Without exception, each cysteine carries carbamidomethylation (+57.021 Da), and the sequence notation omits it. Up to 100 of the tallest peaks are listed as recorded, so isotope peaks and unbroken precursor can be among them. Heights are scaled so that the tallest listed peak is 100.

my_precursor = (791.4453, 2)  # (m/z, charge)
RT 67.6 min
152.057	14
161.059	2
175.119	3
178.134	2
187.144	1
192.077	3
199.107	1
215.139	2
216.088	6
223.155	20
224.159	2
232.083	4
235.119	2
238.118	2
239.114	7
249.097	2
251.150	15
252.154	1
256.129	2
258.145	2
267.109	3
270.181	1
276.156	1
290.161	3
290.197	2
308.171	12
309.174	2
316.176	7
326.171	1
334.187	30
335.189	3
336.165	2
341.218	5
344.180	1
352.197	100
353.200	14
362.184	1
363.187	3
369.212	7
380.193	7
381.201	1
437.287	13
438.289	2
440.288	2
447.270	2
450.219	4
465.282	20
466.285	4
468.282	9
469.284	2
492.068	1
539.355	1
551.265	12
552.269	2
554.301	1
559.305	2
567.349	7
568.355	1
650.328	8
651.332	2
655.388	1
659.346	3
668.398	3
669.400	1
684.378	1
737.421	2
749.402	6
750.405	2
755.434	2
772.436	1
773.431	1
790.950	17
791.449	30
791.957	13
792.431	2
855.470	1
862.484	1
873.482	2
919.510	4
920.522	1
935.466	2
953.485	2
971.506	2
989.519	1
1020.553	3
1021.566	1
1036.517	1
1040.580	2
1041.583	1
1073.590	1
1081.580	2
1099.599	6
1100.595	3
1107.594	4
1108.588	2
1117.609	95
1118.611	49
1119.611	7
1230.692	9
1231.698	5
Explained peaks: 276.156 (y(2) +EK); 363.187 (y(3) +S); 450.219 (y(4) +S); 551.265 (y(5) +T); 749.402 (y(7) +VV); 862.484 (y(8) +I); 919.510 (y(9) +G); 1020.553 (y(10) +T); 1117.609 (y(11) +P); 559.305 (y(11)²⁺); 1230.692 (y(12) +I); 684.378 (y(13)²⁺ +H); 215.139 (b(2) +IT); 352.197 (b(3) +H); 465.282 (b(4) +I); 258.145 (y(2)-H2O); 1099.599 (y(11)-H2O); 334.187 (b(3)-H2O); 447.270 (b(4)-H2O); 187.144 (a(2)); 437.287 (a(4)); 791.449 (parent²⁺); 199.107 (internal PT); 223.155 (internal HI-CO); 238.118 (internal PTG-H2O); 239.114 (internal TH); 251.150 (internal HI); 256.129 (internal PTG); 270.181 (internal GIV); 369.212 (internal IPTG); 468.282 (internal PTGIV); 567.349 (internal PTGIVV); 224.159 (internal HI-CO 13C); 252.154 (internal HI 13C); 335.189 (b(3)-H2O 13C); 353.200 (b(3) 13C); 438.289 (a(4) 13C); 466.285 (b(4) 13C); 469.284 (internal PTGIV 13C); 552.269 (y(5) 13C); 568.355 (internal PTGIVV 13C); 750.405 (y(7) 13C); 791.957 (parent²⁺ 13C); 1021.566 (y(10) 13C); 1100.595 (y(11)-H2O 13C); 1118.611 (y(11) 13C); 1119.611 (y(11) 13C2); 1231.698 (y(12) 13C)
Possible identities: {"ITHIPTGIVVTSSEK": "99%"}
Mods: none
Monoisotopic mass: 1580.8774 Da
Mass error: -0.8 ppm
Share of listed intensity explained: 77%
Precursor neutral mass: 1580.876 Da
Order taken from the database: I1-T2, E14-K15
Looks chimeric with: ELTMPHTIPSAQTR [z=2] - 175.119 (y(1)); 344.180 (b(3)); 659.346 (y(6)); 873.482 (y(8)); 1107.594 (y(10))

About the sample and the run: Species in the dataset: Alteromonas macleodii and Ruegeria pomeroyi DSS-3. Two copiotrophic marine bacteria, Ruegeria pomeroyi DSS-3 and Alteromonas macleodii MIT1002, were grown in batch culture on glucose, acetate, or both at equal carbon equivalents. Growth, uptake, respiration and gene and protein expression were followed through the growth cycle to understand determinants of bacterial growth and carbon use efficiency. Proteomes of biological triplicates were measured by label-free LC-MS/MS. Experimental condition: strain: DSS-3; material: cells; medium: glucose + acetate. The proteins underwent trypsin digestion. Analysis was carried out on Orbitrap Fusion.